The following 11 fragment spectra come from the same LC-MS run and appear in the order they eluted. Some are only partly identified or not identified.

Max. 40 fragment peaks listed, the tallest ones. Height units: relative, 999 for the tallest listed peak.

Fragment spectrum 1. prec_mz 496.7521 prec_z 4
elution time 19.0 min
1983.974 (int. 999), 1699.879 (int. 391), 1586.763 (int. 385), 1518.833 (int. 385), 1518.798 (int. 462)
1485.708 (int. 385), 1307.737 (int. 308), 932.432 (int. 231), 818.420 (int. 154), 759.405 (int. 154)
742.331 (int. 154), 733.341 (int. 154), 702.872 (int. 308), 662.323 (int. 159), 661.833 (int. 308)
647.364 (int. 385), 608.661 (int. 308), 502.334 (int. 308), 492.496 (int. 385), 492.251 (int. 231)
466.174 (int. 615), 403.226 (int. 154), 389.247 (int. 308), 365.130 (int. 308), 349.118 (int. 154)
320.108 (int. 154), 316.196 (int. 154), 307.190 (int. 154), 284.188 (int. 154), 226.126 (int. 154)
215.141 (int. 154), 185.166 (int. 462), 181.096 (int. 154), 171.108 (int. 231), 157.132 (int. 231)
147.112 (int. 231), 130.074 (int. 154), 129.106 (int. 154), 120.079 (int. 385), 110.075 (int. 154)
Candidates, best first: {"C[+57.0215]GFTPQYKELEELNKK": "99%"}
Mods: carbamidomethylation on C1
Formula: C88H138N22O28S
Share of listed intensity explained: 41%
Cleavages seen: 8 of 15
Neutral mass: 1982.979 Da
What each peak is:
1983.974 (int. 999) = unassigned, 1699.879 (int. 391) = unassigned, 1586.763 (int. 385) = unassigned, 1518.833 (int. 385) = y12, 1518.798 (int. 462) = unassigned
1485.708 (int. 385) = unassigned, 1307.737 (int. 308) = unassigned, 932.432 (int. 231) = unassigned, 818.420 (int. 154) = unassigned, 759.405 (int. 154) = internal PQYKEL
742.331 (int. 154) = unassigned, 733.341 (int. 154) = unassigned, 702.872 (int. 308) = y11-NH3^2, 662.323 (int. 159) = unassigned, 661.833 (int. 308) = unassigned
647.364 (int. 385) = y10^2, 608.661 (int. 308) = y15^3, 502.334 (int. 308) = y4, 492.496 (int. 385) = precursor-NH3^4, 492.251 (int. 231) = precursor-H2O^4
466.174 (int. 615) = b4, 403.226 (int. 154) = unassigned, 389.247 (int. 308) = y3, 365.130 (int. 308) = b3, 349.118 (int. 154) = unassigned
320.108 (int. 154) = unassigned, 316.196 (int. 154) = y5^2, 307.190 (int. 154) = y5-H2O^2, 284.188 (int. 154) = unassigned, 226.126 (int. 154) = unassigned
215.141 (int. 154) = unassigned, 185.166 (int. 462) = unassigned, 181.096 (int. 154) = unassigned, 171.108 (int. 231) = unassigned, 157.132 (int. 231) = unassigned
147.112 (int. 231) = y1, 130.074 (int. 154) = unassigned, 129.106 (int. 154) = unassigned, 120.079 (int. 385) = F immonium, 110.075 (int. 154) = unassigned

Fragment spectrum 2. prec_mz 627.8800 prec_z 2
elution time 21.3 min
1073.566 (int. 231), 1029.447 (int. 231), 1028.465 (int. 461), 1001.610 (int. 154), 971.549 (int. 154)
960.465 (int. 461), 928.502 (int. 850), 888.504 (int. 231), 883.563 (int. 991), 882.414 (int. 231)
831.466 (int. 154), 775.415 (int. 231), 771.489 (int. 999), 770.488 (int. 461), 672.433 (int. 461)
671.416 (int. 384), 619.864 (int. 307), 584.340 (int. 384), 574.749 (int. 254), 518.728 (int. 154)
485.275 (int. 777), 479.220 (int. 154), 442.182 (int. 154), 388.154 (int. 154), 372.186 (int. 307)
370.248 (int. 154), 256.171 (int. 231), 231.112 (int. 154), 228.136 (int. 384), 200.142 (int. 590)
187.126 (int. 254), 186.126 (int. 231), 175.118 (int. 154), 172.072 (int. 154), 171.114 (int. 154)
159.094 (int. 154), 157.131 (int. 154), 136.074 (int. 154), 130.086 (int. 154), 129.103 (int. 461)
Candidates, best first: {"DAGKIVGLNVLR": "90%"}
Mods: none
Formula: C55H99N17O16
Share of listed intensity explained: 28%
Cleavages seen: 4 of 11
Neutral mass: 1253.745 Da
What each peak is:
1073.566 (int. 231) = unassigned, 1029.447 (int. 231) = unassigned, 1028.465 (int. 461) = unassigned, 1001.610 (int. 154) = unassigned, 971.549 (int. 154) = unassigned
960.465 (int. 461) = unassigned, 928.502 (int. 850) = unassigned, 888.504 (int. 231) = unassigned, 883.563 (int. 991) = y8, 882.414 (int. 231) = unassigned
831.466 (int. 154) = unassigned, 775.415 (int. 231) = unassigned, 771.489 (int. 999) = unassigned, 770.488 (int. 461) = y7, 672.433 (int. 461) = unassigned
671.416 (int. 384) = y6, 619.864 (int. 307) = unassigned, 584.340 (int. 384) = b6, 574.749 (int. 254) = unassigned, 518.728 (int. 154) = unassigned
485.275 (int. 777) = b5, 479.220 (int. 154) = unassigned, 442.182 (int. 154) = unassigned, 388.154 (int. 154) = unassigned, 372.186 (int. 307) = b4
370.248 (int. 154) = y3-NH3, 256.171 (int. 231) = unassigned, 231.112 (int. 154) = unassigned, 228.136 (int. 384) = unassigned, 200.142 (int. 590) = unassigned
187.126 (int. 254) = unassigned, 186.126 (int. 231) = unassigned, 175.118 (int. 154) = y1, 172.072 (int. 154) = unassigned, 171.114 (int. 154) = unassigned
159.094 (int. 154) = unassigned, 157.131 (int. 154) = unassigned, 136.074 (int. 154) = unassigned, 130.086 (int. 154) = unassigned, 129.103 (int. 461) = unassigned

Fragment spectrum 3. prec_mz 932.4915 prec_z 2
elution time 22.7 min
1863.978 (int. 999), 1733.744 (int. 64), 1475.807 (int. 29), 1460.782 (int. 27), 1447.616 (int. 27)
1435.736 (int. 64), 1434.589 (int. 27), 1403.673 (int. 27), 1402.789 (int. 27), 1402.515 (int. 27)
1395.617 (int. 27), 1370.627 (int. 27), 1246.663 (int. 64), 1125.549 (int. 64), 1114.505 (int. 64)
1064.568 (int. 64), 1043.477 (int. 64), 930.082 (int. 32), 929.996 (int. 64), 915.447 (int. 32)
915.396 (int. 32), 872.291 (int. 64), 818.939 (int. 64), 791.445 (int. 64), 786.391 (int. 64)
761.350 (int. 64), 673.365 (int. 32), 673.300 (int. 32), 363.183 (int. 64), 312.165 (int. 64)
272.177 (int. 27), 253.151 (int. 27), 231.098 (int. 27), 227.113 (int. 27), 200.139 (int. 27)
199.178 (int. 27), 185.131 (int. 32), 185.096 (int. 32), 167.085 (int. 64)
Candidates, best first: {"KATESTAAVDVTALEMVK": "60%"}
Neutral mass: 1862.968 Da
What each peak is:
1863.978 (int. 999) = precursor, 1733.744 (int. 64) = unassigned, 1475.807 (int. 29) = unassigned, 1460.782 (int. 27) = unassigned, 1447.616 (int. 27) = unassigned
1435.736 (int. 64) = unassigned, 1434.589 (int. 27) = unassigned, 1403.673 (int. 27) = unassigned, 1402.789 (int. 27) = unassigned, 1402.515 (int. 27) = unassigned
1395.617 (int. 27) = unassigned, 1370.627 (int. 27) = unassigned, 1246.663 (int. 64) = y12, 1125.549 (int. 64) = unassigned, 1114.505 (int. 64) = unassigned
1064.568 (int. 64) = unassigned, 1043.477 (int. 64) = unassigned, 930.082 (int. 32) = unassigned, 929.996 (int. 64) = unassigned, 915.447 (int. 32) = unassigned
915.396 (int. 32) = unassigned, 872.291 (int. 64) = unassigned, 818.939 (int. 64) = unassigned, 791.445 (int. 64) = y7, 786.391 (int. 64) = unassigned
761.350 (int. 64) = unassigned, 673.365 (int. 32) = y6-NH3, 673.300 (int. 32) = unassigned, 363.183 (int. 64) = unassigned, 312.165 (int. 64) = unassigned
272.177 (int. 27) = unassigned, 253.151 (int. 27) = unassigned, 231.098 (int. 27) = unassigned, 227.113 (int. 27) = unassigned, 200.139 (int. 27) = b2
199.178 (int. 27) = unassigned, 185.131 (int. 32) = unassigned, 185.096 (int. 32) = unassigned, 167.085 (int. 64) = unassigned

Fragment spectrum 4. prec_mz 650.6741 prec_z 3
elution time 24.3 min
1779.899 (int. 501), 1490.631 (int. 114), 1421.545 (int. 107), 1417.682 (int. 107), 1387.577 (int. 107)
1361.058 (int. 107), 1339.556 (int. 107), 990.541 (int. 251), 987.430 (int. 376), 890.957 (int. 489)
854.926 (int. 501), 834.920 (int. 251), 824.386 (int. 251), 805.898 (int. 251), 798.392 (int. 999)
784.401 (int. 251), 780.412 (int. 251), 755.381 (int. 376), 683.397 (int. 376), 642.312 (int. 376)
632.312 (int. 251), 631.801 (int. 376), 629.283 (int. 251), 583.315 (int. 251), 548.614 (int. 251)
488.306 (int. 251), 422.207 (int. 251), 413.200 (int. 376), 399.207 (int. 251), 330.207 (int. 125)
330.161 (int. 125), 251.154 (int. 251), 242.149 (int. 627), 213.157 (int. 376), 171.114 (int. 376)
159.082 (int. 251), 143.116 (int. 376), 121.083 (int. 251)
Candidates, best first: {"GLAISFVGSKEDEEVLEK": "90%"}
Mods: none
Formula: C86H140N20O31
Share of listed intensity explained: 37%
Cleavages seen: 5 of 17
Neutral mass: 1949.000 Da
What each peak is:
1779.899 (int. 501) = y16, 1490.631 (int. 114) = unassigned, 1421.545 (int. 107) = unassigned, 1417.682 (int. 107) = unassigned, 1387.577 (int. 107) = unassigned
1361.058 (int. 107) = unassigned, 1339.556 (int. 107) = unassigned, 990.541 (int. 251) = unassigned, 987.430 (int. 376) = unassigned, 890.957 (int. 489) = unassigned
854.926 (int. 501) = y15^2, 834.920 (int. 251) = unassigned, 824.386 (int. 251) = unassigned, 805.898 (int. 251) = unassigned, 798.392 (int. 999) = y14^2
784.401 (int. 251) = unassigned, 780.412 (int. 251) = unassigned, 755.381 (int. 376) = unassigned, 683.397 (int. 376) = unassigned, 642.312 (int. 376) = unassigned
632.312 (int. 251) = unassigned, 631.801 (int. 376) = y11^2, 629.283 (int. 251) = unassigned, 583.315 (int. 251) = unassigned, 548.614 (int. 251) = unassigned
488.306 (int. 251) = y4, 422.207 (int. 251) = y7-H2O^2, 413.200 (int. 376) = unassigned, 399.207 (int. 251) = unassigned, 330.207 (int. 125) = unassigned
330.161 (int. 125) = unassigned, 251.154 (int. 251) = unassigned, 242.149 (int. 627) = b3, 213.157 (int. 376) = unassigned, 171.114 (int. 376) = b2
159.082 (int. 251) = unassigned, 143.116 (int. 376) = a2, 121.083 (int. 251) = unassigned

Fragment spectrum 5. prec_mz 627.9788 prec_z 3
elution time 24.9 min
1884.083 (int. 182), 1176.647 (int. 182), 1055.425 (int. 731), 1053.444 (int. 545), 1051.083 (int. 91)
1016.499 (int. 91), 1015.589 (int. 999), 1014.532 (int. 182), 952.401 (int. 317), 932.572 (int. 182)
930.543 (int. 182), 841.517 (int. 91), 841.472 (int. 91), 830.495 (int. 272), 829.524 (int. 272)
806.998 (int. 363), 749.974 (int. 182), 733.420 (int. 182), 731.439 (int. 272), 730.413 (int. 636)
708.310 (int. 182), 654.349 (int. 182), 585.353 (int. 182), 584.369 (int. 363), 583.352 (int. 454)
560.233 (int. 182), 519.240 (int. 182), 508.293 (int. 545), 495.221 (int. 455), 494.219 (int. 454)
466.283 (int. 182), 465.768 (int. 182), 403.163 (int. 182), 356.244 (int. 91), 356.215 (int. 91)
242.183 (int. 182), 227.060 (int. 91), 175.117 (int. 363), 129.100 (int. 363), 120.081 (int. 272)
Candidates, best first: {"KGVAINFVTDEDVGMMR": "90%"}
Mods: none
Formula: C80H132N22O26S2
Share of listed intensity explained: 34%
Cleavages seen: 7 of 16
Neutral mass: 1880.915 Da
What each peak is:
1884.083 (int. 182) = unassigned, 1176.647 (int. 182) = unassigned, 1055.425 (int. 731) = unassigned, 1053.444 (int. 545) = y9, 1051.083 (int. 91) = unassigned
1016.499 (int. 91) = unassigned, 1015.589 (int. 999) = unassigned, 1014.532 (int. 182) = unassigned, 952.401 (int. 317) = y8, 932.572 (int. 182) = unassigned
930.543 (int. 182) = b9, 841.517 (int. 91) = unassigned, 841.472 (int. 91) = unassigned, 830.495 (int. 272) = unassigned, 829.524 (int. 272) = unassigned
806.998 (int. 363) = unassigned, 749.974 (int. 182) = unassigned, 733.420 (int. 182) = unassigned, 731.439 (int. 272) = unassigned, 730.413 (int. 636) = b7
708.310 (int. 182) = y6, 654.349 (int. 182) = unassigned, 585.353 (int. 182) = unassigned, 584.369 (int. 363) = unassigned, 583.352 (int. 454) = b6
560.233 (int. 182) = unassigned, 519.240 (int. 182) = unassigned, 508.293 (int. 545) = unassigned, 495.221 (int. 455) = unassigned, 494.219 (int. 454) = y4
466.283 (int. 182) = unassigned, 465.768 (int. 182) = b9^2, 403.163 (int. 182) = internal DVGM, 356.244 (int. 91) = unassigned, 356.215 (int. 91) = unassigned
242.183 (int. 182) = unassigned, 227.060 (int. 91) = unassigned, 175.117 (int. 363) = y1, 129.100 (int. 363) = unassigned, 120.081 (int. 272) = F immonium

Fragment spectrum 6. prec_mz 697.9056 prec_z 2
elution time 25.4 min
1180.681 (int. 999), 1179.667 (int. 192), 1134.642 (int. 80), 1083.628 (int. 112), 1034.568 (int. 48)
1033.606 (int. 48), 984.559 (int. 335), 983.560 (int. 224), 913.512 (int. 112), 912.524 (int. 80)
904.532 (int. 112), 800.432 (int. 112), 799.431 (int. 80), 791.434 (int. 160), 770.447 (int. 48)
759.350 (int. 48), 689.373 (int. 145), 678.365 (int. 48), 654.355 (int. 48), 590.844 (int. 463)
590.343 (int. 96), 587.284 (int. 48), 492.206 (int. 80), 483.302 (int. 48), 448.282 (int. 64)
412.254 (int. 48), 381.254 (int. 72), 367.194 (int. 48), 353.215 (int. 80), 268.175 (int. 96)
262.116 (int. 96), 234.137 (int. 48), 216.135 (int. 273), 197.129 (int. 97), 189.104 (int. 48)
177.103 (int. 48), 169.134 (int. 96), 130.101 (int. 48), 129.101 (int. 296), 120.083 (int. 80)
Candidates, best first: {"SKPVALTAFLGYK": "90%"}
Mods: none
Formula: C67H107N15O17
Share of listed intensity explained: 28%
Cleavages seen: 5 of 12
Neutral mass: 1393.797 Da
What each peak is:
1180.681 (int. 999) = unassigned, 1179.667 (int. 192) = y11, 1134.642 (int. 80) = unassigned, 1083.628 (int. 112) = unassigned, 1034.568 (int. 48) = unassigned
1033.606 (int. 48) = unassigned, 984.559 (int. 335) = unassigned, 983.560 (int. 224) = y9, 913.512 (int. 112) = unassigned, 912.524 (int. 80) = y8
904.532 (int. 112) = unassigned, 800.432 (int. 112) = unassigned, 799.431 (int. 80) = y7, 791.434 (int. 160) = unassigned, 770.447 (int. 48) = unassigned
759.350 (int. 48) = unassigned, 689.373 (int. 145) = unassigned, 678.365 (int. 48) = unassigned, 654.355 (int. 48) = unassigned, 590.844 (int. 463) = unassigned
590.343 (int. 96) = y11^2, 587.284 (int. 48) = unassigned, 492.206 (int. 80) = unassigned, 483.302 (int. 48) = b5, 448.282 (int. 64) = unassigned
412.254 (int. 48) = b4, 381.254 (int. 72) = unassigned, 367.194 (int. 48) = y3, 353.215 (int. 80) = unassigned, 268.175 (int. 96) = unassigned
262.116 (int. 96) = unassigned, 234.137 (int. 48) = unassigned, 216.135 (int. 273) = b2, 197.129 (int. 97) = unassigned, 189.104 (int. 48) = unassigned
177.103 (int. 48) = unassigned, 169.134 (int. 96) = unassigned, 130.101 (int. 48) = unassigned, 129.101 (int. 296) = y1-H2O, 120.083 (int. 80) = F immonium

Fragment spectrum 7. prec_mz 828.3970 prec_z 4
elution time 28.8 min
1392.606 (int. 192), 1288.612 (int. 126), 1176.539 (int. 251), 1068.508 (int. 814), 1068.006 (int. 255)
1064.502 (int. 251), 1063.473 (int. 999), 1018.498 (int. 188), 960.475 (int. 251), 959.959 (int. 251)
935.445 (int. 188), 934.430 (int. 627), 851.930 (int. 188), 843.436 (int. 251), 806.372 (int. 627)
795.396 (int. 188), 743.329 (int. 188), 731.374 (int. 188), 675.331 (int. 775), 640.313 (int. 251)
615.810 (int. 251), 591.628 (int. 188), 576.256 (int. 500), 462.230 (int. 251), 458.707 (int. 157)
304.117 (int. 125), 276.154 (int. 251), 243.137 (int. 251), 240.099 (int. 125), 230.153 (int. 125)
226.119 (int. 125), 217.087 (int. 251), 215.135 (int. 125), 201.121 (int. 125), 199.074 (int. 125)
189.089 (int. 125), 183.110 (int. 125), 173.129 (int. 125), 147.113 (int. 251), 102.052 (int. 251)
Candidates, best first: {"DKASNKDASITVAGSSGLSESEIEQMVNDAEK": "90%"}
Mods: none
Formula: C134H224N38O57S
Share of listed intensity explained: 62%
Cleavages seen: 12 of 31
Neutral mass: 3309.559 Da
What each peak is:
1392.606 (int. 192) = y12, 1288.612 (int. 126) = unassigned, 1176.539 (int. 251) = y10, 1068.508 (int. 814) = unassigned, 1068.006 (int. 255) = b22^2
1064.502 (int. 251) = unassigned, 1063.473 (int. 999) = y9, 1018.498 (int. 188) = unassigned, 960.475 (int. 251) = unassigned, 959.959 (int. 251) = b20^2
935.445 (int. 188) = unassigned, 934.430 (int. 627) = y8, 851.930 (int. 188) = b18^2, 843.436 (int. 251) = b18-NH3^2, 806.372 (int. 627) = y7
795.396 (int. 188) = b17^2, 743.329 (int. 188) = unassigned, 731.374 (int. 188) = unassigned, 675.331 (int. 775) = y6, 640.313 (int. 251) = b20^3
615.810 (int. 251) = b12^2, 591.628 (int. 188) = unassigned, 576.256 (int. 500) = y5, 462.230 (int. 251) = unassigned, 458.707 (int. 157) = y8-H2O^2
304.117 (int. 125) = unassigned, 276.154 (int. 251) = y2, 243.137 (int. 251) = unassigned, 240.099 (int. 125) = unassigned, 230.153 (int. 125) = unassigned
226.119 (int. 125) = b2-H2O, 217.087 (int. 251) = unassigned, 215.135 (int. 125) = unassigned, 201.121 (int. 125) = internal SI, 199.074 (int. 125) = unassigned
189.089 (int. 125) = unassigned, 183.110 (int. 125) = internal SI-H2O, 173.129 (int. 125) = internal SI-CO, 147.113 (int. 251) = y1, 102.052 (int. 251) = unassigned

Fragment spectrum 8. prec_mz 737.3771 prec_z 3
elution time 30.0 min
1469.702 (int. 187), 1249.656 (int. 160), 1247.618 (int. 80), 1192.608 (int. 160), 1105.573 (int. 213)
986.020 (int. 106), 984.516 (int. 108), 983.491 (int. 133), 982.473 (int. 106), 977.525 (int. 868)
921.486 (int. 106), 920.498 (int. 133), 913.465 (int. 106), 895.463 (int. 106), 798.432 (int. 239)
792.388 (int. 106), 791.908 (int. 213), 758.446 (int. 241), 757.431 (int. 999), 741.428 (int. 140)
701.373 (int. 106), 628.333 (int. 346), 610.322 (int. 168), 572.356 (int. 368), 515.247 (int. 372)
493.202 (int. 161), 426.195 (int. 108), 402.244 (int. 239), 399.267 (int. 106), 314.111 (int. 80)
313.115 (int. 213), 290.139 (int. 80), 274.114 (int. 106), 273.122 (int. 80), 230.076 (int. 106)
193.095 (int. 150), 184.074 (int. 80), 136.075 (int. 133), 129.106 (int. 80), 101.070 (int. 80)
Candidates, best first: {"NDTLALIGYGSQGYGQGLNLR": "99%"}
Mods: none
Formula: C96H152N28O32
Share of listed intensity explained: 70%
Cleavages seen: 12 of 20
Neutral mass: 2209.109 Da
What each peak is:
1469.702 (int. 187) = y14, 1249.656 (int. 160) = unassigned, 1247.618 (int. 80) = unassigned, 1192.608 (int. 160) = y11, 1105.573 (int. 213) = b11
986.020 (int. 106) = unassigned, 984.516 (int. 108) = unassigned, 983.491 (int. 133) = unassigned, 982.473 (int. 106) = unassigned, 977.525 (int. 868) = y9
921.486 (int. 106) = unassigned, 920.498 (int. 133) = y8, 913.465 (int. 106) = unassigned, 895.463 (int. 106) = unassigned, 798.432 (int. 239) = b8
792.388 (int. 106) = unassigned, 791.908 (int. 213) = y15^2, 758.446 (int. 241) = unassigned, 757.431 (int. 999) = y7, 741.428 (int. 140) = b7
701.373 (int. 106) = unassigned, 628.333 (int. 346) = b6, 610.322 (int. 168) = b6-H2O, 572.356 (int. 368) = y5, 515.247 (int. 372) = b5
493.202 (int. 161) = unassigned, 426.195 (int. 108) = b4-H2O, 402.244 (int. 239) = y3, 399.267 (int. 106) = unassigned, 314.111 (int. 80) = unassigned
313.115 (int. 213) = b3-H2O, 290.139 (int. 80) = unassigned, 274.114 (int. 106) = unassigned, 273.122 (int. 80) = internal GSQ, 230.076 (int. 106) = b2
193.095 (int. 150) = unassigned, 184.074 (int. 80) = unassigned, 136.075 (int. 133) = Y immonium, 129.106 (int. 80) = unassigned, 101.070 (int. 80) = Q immonium

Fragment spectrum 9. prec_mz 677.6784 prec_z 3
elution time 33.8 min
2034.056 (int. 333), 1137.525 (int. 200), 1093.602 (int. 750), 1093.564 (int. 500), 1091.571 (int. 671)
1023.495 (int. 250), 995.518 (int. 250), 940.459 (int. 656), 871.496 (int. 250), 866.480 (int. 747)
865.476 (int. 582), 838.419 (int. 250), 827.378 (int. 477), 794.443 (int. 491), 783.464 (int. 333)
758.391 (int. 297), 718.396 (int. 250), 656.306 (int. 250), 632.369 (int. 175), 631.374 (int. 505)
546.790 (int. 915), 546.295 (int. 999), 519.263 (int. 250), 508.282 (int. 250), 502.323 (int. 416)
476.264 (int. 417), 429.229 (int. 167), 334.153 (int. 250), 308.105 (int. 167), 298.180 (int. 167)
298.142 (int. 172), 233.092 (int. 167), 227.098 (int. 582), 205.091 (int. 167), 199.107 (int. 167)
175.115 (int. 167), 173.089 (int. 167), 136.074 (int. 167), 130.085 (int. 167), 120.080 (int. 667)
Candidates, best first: {"YSKDFWIPEAYETLIR": "90%"}
Mods: none
Formula: C97H139N21O27
Share of listed intensity explained: 39%
Cleavages seen: 6 of 15
Neutral mass: 2030.013 Da
What each peak is:
2034.056 (int. 333) = unassigned, 1137.525 (int. 200) = unassigned, 1093.602 (int. 750) = unassigned, 1093.564 (int. 500) = unassigned, 1091.571 (int. 671) = y9
1023.495 (int. 250) = unassigned, 995.518 (int. 250) = unassigned, 940.459 (int. 656) = b7, 871.496 (int. 250) = unassigned, 866.480 (int. 747) = unassigned
865.476 (int. 582) = y7, 838.419 (int. 250) = unassigned, 827.378 (int. 477) = b6, 794.443 (int. 491) = y6, 783.464 (int. 333) = unassigned
758.391 (int. 297) = unassigned, 718.396 (int. 250) = unassigned, 656.306 (int. 250) = unassigned, 632.369 (int. 175) = unassigned, 631.374 (int. 505) = y5
546.790 (int. 915) = unassigned, 546.295 (int. 999) = y9^2, 519.263 (int. 250) = b8^2, 508.282 (int. 250) = unassigned, 502.323 (int. 416) = unassigned
476.264 (int. 417) = unassigned, 429.229 (int. 167) = unassigned, 334.153 (int. 250) = unassigned, 308.105 (int. 167) = unassigned, 298.180 (int. 167) = unassigned
298.142 (int. 172) = internal PEA, 233.092 (int. 167) = b2-H2O, 227.098 (int. 582) = unassigned, 205.091 (int. 167) = unassigned, 199.107 (int. 167) = unassigned
175.115 (int. 167) = unassigned, 173.089 (int. 167) = unassigned, 136.074 (int. 167) = Y immonium, 130.085 (int. 167) = unassigned, 120.080 (int. 667) = F immonium

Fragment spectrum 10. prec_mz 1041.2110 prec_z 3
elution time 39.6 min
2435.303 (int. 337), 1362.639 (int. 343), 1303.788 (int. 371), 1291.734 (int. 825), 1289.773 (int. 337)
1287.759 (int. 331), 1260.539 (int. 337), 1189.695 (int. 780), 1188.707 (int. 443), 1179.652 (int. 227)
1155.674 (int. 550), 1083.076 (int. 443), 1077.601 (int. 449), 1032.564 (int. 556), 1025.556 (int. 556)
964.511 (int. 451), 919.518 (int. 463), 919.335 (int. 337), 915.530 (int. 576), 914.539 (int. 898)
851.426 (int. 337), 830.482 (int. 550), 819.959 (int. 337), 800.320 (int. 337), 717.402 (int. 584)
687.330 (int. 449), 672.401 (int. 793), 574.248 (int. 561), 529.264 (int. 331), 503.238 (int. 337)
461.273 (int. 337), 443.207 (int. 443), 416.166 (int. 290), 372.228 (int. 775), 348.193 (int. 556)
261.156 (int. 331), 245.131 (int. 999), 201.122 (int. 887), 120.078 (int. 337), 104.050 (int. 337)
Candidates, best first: {"MLVDDIGDVTVTNDGATILTLLDVQHPAGK": "90%"}
Mods: none
Formula: C135H225N35O47S
Share of listed intensity explained: 28%
Cleavages seen: 8 of 29
Neutral mass: 3120.611 Da
What each peak is:
2435.303 (int. 337) = y24, 1362.639 (int. 343) = unassigned, 1303.788 (int. 371) = unassigned, 1291.734 (int. 825) = y12, 1289.773 (int. 337) = unassigned
1287.759 (int. 331) = unassigned, 1260.539 (int. 337) = unassigned, 1189.695 (int. 780) = unassigned, 1188.707 (int. 443) = unassigned, 1179.652 (int. 227) = unassigned
1155.674 (int. 550) = unassigned, 1083.076 (int. 443) = unassigned, 1077.601 (int. 449) = y10, 1032.564 (int. 556) = unassigned, 1025.556 (int. 556) = unassigned
964.511 (int. 451) = y9, 919.518 (int. 463) = unassigned, 919.335 (int. 337) = unassigned, 915.530 (int. 576) = unassigned, 914.539 (int. 898) = unassigned
851.426 (int. 337) = y8, 830.482 (int. 550) = unassigned, 819.959 (int. 337) = unassigned, 800.320 (int. 337) = unassigned, 717.402 (int. 584) = unassigned
687.330 (int. 449) = b6, 672.401 (int. 793) = unassigned, 574.248 (int. 561) = b5, 529.264 (int. 331) = unassigned, 503.238 (int. 337) = unassigned
461.273 (int. 337) = unassigned, 443.207 (int. 443) = unassigned, 416.166 (int. 290) = unassigned, 372.228 (int. 775) = y4, 348.193 (int. 556) = unassigned
261.156 (int. 331) = unassigned, 245.131 (int. 999) = b2, 201.122 (int. 887) = unassigned, 120.078 (int. 337) = unassigned, 104.050 (int. 337) = M immonium

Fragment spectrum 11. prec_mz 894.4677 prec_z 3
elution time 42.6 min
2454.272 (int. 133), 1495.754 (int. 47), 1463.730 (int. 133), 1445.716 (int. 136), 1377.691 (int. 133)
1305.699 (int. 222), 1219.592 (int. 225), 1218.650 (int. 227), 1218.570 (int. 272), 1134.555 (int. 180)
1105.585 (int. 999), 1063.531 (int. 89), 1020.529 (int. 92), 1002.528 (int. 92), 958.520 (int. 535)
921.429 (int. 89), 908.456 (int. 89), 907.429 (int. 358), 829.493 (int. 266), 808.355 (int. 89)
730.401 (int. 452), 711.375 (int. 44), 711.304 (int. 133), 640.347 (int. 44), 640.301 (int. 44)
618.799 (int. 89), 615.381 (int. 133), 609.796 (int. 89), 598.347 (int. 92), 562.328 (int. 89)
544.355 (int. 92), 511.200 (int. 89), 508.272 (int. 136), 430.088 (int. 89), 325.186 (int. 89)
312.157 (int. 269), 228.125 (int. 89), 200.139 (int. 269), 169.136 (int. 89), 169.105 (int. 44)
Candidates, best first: {"NIPPMQAGEPVLESIFEVDANGILK": "90%"}
Mods: none
Formula: C120H193N29O38S
Share of listed intensity explained: 59%
Cleavages seen: 11 of 24
Neutral mass: 2680.381 Da
What each peak is:
2454.272 (int. 133) = y23, 1495.754 (int. 47) = unassigned, 1463.730 (int. 133) = b14, 1445.716 (int. 136) = b14-H2O, 1377.691 (int. 133) = unassigned
1305.699 (int. 222) = y12, 1219.592 (int. 225) = unassigned, 1218.650 (int. 227) = y11, 1218.570 (int. 272) = unassigned, 1134.555 (int. 180) = b11
1105.585 (int. 999) = y10, 1063.531 (int. 89) = unassigned, 1020.529 (int. 92) = unassigned, 1002.528 (int. 92) = unassigned, 958.520 (int. 535) = y9
921.429 (int. 89) = b9-NH3, 908.456 (int. 89) = unassigned, 907.429 (int. 358) = unassigned, 829.493 (int. 266) = y8, 808.355 (int. 89) = unassigned
730.401 (int. 452) = y7, 711.375 (int. 44) = unassigned, 711.304 (int. 133) = unassigned, 640.347 (int. 44) = unassigned, 640.301 (int. 44) = unassigned
618.799 (int. 89) = unassigned, 615.381 (int. 133) = y6, 609.796 (int. 89) = unassigned, 598.347 (int. 92) = y6-NH3, 562.328 (int. 89) = unassigned
544.355 (int. 92) = y5, 511.200 (int. 89) = unassigned, 508.272 (int. 136) = unassigned, 430.088 (int. 89) = unassigned, 325.186 (int. 89) = b3
312.157 (int. 269) = unassigned, 228.125 (int. 89) = unassigned, 200.139 (int. 269) = a2, 169.136 (int. 89) = unassigned, 169.105 (int. 44) = unassigned

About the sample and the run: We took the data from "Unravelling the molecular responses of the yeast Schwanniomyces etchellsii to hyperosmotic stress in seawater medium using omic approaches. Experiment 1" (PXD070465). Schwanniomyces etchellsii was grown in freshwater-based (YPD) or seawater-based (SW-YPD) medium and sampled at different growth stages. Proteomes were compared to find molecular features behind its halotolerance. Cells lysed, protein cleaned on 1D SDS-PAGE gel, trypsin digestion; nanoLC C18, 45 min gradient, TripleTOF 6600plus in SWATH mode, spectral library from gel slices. Conditions of this sample: organism: Schwanniomyces etchellsii; strain: CECT 11406; material: yeast cells. Digest: trypsin. Measurements were performed with TripleTOF 6600+ as the instrument.